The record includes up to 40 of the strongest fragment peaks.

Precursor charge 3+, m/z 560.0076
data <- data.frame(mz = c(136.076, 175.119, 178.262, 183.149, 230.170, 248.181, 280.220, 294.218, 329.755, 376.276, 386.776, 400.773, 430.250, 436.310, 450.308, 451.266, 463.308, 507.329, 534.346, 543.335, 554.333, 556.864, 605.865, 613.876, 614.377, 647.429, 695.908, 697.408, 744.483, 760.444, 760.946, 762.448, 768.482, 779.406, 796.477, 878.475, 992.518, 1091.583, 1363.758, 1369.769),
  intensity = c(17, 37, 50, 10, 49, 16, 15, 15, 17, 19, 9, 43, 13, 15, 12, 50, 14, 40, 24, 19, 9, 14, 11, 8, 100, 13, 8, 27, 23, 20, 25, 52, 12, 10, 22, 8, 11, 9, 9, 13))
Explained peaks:
* 175.119 = y1 +R
* 451.266 = y3 +YI
* 779.406 = y6 +NVD
* 878.475 = y7 +V
* 992.518 = y8 +N
* 1091.583 = y9 +V
* 294.218 = b1^2 +[TMT6plex]-K[TMT6plex]
* 400.773 = b3^2 +VN
* 450.308 = b4^2 +V
* 507.329 = b5^2 +N
* 556.864 = b6^2 +V
* 614.377 = b7^2 +D
* 695.908 = b8^2 +Y
* 605.865 = b7-17^2
* 554.333 = p-17^3
* 136.076 = immonium Y
* 230.170 = tag ion
First choice: [TMT6plex]-K[TMT6plex]VNVNVDYIR [firm]
PTMs: a TMT 6/10/11-plex tag on the N-terminus and a TMT 6/10/11-plex tag on K1; Monoisotopic mass: 1676.9979 Da; Intensity explained: 50%; Precursor neutral mass: 1677.001 Da; Residues whose order the peaks leave open: none
Further peaks fit a co-eluting peptide: [TMT6plex]-AELPGVHPLASK[TMT6plex], 3+, precursor 559.67. Ions: y1 376.276, b2 430.250, y2 463.308, y3 534.346, b3 543.335, y4 647.429, b5 697.408, y5 744.483, b6 796.477

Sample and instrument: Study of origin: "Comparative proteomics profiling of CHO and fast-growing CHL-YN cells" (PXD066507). Taxonomy: Cricetulus griseus. Experimental condition: tmt channels: CHO-K1-IgG cells, CHL-YN-IgG cells, lung tissue (triplicates); fraction: 12. Peptides were generated by digestion with trypsin. Note that the data were acquired on Orbitrap Fusion Lumos with HCD fragmentation.